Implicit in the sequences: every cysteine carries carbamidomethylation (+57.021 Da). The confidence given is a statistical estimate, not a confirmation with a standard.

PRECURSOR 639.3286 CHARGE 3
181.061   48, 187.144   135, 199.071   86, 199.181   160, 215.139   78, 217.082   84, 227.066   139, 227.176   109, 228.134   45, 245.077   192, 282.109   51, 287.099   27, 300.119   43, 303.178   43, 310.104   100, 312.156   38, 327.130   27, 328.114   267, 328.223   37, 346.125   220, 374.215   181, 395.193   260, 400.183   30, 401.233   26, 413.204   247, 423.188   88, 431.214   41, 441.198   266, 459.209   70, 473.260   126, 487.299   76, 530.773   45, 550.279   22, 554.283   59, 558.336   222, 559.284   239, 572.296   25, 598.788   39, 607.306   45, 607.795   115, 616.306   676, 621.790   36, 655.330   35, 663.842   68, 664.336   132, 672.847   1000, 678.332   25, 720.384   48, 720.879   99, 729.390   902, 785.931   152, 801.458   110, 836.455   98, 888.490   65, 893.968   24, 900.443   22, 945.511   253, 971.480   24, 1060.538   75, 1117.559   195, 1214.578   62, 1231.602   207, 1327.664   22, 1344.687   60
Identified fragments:
- 672.847: y13++
- 729.390: y14++
- 616.306: y12++
- 328.114: b3-H2O+
- 441.198: b4-H2O+
- 945.511: y9+
- 559.284: y11++
- 558.336: y5+
- 346.125: b3+
- 1231.602: y12+
- 1117.559: y11+
- 245.077: b2+
- 374.215: y3+
- 199.181: int. II-CO
- 785.931: y15++
- 227.066: b2-H2O+
- 187.144: int. TI-CO
- 664.336: y13-NH3++
- 473.260: y9++
- 607.795: y12-NH3++
- 801.458: y7+
- 227.176: int. II
- 720.879: y14-NH3++
- 836.455: y16++
- 217.082: a2+
- 215.139: int. TI
- 487.299: y4+
- 1060.538: y10+
- 459.209: b4+
- 663.842: y13-H2O++
- 888.490: y8+
- 1214.578: y12-NH3+
- 1344.687: y13+
- 554.283: b5-H2O+
- 720.384: y14-H2O++
- 228.134: int. LN
- 530.773: y10++
- 607.306: y12-H2O++
- 303.178: y2+
- 431.214: a4+
- 328.223: int. TII
- 400.183: int. LNGD
- 287.099: int. NGD
- 401.233: y7++
- 572.296: b5+
- 893.968: y17++
- 1327.664: y13-NH3+
- 550.279: y11-H2O++
Interpretation: EDTIILNGDGSKDAIAQR
Certainty: 0.99
Mods: none | Chemical formula: C79H134N24O31 | Calculated monoisotopic mass: 1914.9647 Da | Precursor mass error: -0.4 ppm | Intensity explained: 86% | Taxon: Chaetomium thermophilum | Precursor neutral mass: 1914.964 Da | Residues the ladder does not order: K12-D13, Q17-R18

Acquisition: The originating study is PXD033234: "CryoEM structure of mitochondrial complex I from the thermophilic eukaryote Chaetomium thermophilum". Origin (species): Thermochaetoides thermophila. Recorded for this sample: material: purified mitochondrial complex I. Digestion enzyme: trypsin. For these measurements the instrument was Orbitrap Fusion Lumos and fragmentation was done by HCD.